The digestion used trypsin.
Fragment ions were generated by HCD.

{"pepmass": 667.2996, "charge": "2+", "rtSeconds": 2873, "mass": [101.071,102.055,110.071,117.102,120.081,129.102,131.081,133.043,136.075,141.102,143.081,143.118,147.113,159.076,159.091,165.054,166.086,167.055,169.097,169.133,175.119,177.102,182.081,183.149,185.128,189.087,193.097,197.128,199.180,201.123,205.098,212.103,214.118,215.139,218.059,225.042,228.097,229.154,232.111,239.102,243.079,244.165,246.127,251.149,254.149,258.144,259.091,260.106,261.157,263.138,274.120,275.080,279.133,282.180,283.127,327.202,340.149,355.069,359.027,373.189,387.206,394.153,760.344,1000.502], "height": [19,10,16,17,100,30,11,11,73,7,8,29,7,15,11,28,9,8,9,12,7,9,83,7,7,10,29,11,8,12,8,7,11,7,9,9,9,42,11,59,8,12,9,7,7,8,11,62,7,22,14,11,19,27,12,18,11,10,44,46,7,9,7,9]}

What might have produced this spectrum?
VC(+57.02)LIGC(+57.02)GFSTGY, almost certain, 99%

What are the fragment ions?
182.08 y1 +Y; 239.10 y2 +G; 340.15 y3 +T; 260.11 b2 +VC(+57.02); 373.19 b3 +L; 760.34 b7; 232.11 a2; 275.08 int GC(+57.02)G; 387.21 int C(+57.02)LI; 120.08 F immonium; 133.04 C(cam) immonium; 136.08 Y immonium